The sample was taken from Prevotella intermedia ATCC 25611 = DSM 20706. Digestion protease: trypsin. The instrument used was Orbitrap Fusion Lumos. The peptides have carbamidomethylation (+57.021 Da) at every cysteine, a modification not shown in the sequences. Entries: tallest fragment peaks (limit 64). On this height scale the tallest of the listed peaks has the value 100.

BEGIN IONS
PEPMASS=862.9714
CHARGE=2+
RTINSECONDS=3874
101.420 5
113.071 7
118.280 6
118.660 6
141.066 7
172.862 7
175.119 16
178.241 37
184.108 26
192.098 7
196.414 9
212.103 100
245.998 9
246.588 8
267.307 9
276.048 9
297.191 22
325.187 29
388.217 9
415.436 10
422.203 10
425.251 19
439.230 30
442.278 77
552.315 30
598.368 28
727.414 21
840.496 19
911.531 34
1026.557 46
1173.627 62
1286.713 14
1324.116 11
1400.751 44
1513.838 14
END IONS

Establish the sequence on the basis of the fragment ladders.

For precursor m/z 862.9714 and charge 2+: neutral mass 1723.928 Da.

For the y series, read from the C-terminus and start from water plus a proton (19.018):
y1 175.119: +156.101 = R
y 442.278: +267.159 = a gap, not read here
y 598.368: +156.090 = a gap consistent with R, or G + V
y 727.414: +129.046 = E
y 840.496: +113.082 = L/I
y 911.531: +71.035 = A
y 1026.557: +115.026 = D
y 1173.627: +147.070 = F
y 1286.713: +113.086 = L/I
y 1400.751: +114.038 = N
y 1513.838: +113.087 = L/I
Spacing between the final y ion and MH+: 211.10 = a gap consistent with N + P

We read the b series from the N-terminus, starting from a proton (1.007):
b1 141.066: +140.059 = N with the terminal +26.02
b2 212.103: +71.037 = A
b3 325.187: +113.084 = L/I
b4 439.230: +114.043 = N
b5 552.315: +113.085 = L/I

Partial sequence: (+26.02)-NALNLFDALE<gap 156.090><gap 267.159>R. Leu and Ile weigh the same, so both are written L.

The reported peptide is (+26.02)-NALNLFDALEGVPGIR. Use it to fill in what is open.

- GV: calculated 156.090, observed 156.090
- PGI: calculated 267.158, observed 267.159
Calculated mass 1723.926 Da; observed 1723.928 Da.

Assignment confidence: 0.85
Peak labels: a1 at 113.071, b1 at 141.066, y1 at 175.119, a2 at 184.108, b2 at 212.103, a3 at 297.191, b3 at 325.187, b4-NH3 at 422.203, y4-NH3 at 425.251, b4 at 439.230, y4 at 442.278, b5 at 552.315, y6 at 598.368, y7 at 727.414, y8 at 840.496, y9 at 911.531, y10 at 1026.557, y11 at 1173.627, y12 at 1286.713, y13 at 1400.751, y14 at 1513.838